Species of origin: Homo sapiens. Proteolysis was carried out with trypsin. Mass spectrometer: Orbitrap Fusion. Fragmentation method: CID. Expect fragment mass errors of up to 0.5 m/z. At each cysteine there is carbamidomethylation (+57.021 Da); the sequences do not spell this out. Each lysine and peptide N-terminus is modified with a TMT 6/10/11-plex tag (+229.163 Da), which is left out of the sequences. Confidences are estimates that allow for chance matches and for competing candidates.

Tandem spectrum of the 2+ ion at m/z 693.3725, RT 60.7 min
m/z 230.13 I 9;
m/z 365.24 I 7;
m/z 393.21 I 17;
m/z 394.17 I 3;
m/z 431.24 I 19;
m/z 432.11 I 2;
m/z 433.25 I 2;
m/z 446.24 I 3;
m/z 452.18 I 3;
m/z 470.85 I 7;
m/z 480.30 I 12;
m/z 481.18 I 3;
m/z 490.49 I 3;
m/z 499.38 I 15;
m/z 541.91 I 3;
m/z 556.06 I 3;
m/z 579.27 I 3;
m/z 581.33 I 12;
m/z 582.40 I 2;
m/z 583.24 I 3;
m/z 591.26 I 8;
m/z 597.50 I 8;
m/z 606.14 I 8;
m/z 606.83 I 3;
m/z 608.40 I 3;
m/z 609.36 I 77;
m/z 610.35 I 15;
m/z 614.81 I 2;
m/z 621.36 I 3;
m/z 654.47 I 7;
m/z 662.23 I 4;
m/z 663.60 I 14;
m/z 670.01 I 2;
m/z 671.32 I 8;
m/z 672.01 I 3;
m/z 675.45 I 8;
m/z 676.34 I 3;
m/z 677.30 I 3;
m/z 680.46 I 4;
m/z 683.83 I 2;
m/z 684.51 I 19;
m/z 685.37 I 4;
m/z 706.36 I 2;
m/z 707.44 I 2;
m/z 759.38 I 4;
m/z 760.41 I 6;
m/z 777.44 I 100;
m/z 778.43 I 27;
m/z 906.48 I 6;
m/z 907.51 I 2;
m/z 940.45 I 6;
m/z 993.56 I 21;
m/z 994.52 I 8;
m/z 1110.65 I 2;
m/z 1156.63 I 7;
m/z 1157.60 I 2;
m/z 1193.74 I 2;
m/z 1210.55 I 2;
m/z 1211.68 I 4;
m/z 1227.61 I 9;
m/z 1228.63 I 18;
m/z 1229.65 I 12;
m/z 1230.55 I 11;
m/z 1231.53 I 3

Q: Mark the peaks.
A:
y4	446.24
y6	680.46
y7	777.44
y8	906.48
y9	993.56
b1	393.21
b2	480.30
b3	609.36
b4	706.36
b6	940.45
b7²⁺	499.38
b8	1110.65
b9	1211.68
y7-H2O	759.38
y7-NH3	760.41
b3-H2O	591.26
b9-H2O	1193.74
a1	365.24
a3	581.33
parent-H2O²⁺	684.51
b1 isotope	394.17
b2 isotope	481.18
b3 isotope	610.35
y7 isotope	778.43
y8 isotope	907.51
y9 isotope	994.52

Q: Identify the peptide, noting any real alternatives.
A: YSEPPHGLTR 99%

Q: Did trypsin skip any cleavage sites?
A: No.